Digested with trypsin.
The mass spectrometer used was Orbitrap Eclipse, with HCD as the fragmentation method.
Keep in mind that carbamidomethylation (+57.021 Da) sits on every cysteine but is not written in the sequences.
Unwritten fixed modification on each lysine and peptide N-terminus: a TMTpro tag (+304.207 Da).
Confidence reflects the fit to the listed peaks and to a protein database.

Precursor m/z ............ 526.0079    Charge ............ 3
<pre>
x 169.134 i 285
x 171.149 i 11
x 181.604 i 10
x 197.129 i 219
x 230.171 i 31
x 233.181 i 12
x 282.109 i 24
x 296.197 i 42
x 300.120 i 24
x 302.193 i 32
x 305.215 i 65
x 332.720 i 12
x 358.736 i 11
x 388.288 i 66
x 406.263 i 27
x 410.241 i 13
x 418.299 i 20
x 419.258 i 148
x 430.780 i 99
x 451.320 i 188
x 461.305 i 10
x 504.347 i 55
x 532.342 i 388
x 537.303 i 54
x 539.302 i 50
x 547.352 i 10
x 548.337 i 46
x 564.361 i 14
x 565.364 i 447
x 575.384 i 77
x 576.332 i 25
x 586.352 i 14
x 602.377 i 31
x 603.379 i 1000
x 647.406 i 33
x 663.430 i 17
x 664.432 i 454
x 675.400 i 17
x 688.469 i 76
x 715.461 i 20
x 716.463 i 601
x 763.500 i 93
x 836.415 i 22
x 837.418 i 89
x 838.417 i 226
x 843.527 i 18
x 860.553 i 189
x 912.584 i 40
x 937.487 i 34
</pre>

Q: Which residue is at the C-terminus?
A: K, lysine.

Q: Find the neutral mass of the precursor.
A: 1575.002 Da, i.e. (m/z − 1.00728) × 3.

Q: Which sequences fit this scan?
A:
1. NLAIPVVNK	very high, 99%

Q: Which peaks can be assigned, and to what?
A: [(451.320, "y1"), (565.364, "y2"), (664.432, "y3"), (332.720, "y3++"), (763.500, "y4"), (860.553, "y5"), (430.780, "y5++"), (419.258, "b1"), (532.342, "b2"), (603.379, "b3"), (716.463, "b4"), (912.584, "b6"), (547.352, "y2-H2O"), (548.337, "y2-NH3"), (647.406, "y3-NH3"), (843.527, "y5-NH3"), (586.352, "b3-NH3"), (504.347, "a2"), (575.384, "a3"), (688.469, "a4"), (169.134, "int. PV-CO"), (197.129, "int. PV"), (296.197, "int. PVV"), (410.241, "int. PVVN"), (305.215, "intact tag")]

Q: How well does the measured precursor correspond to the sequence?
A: The theoretical m/z is 526.0074, which gives an error of +0.9 ppm.

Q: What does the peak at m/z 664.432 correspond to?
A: The signal at m/z 664.432 corresponds to y3, namely the last 3 residues (VNK), charge 1+.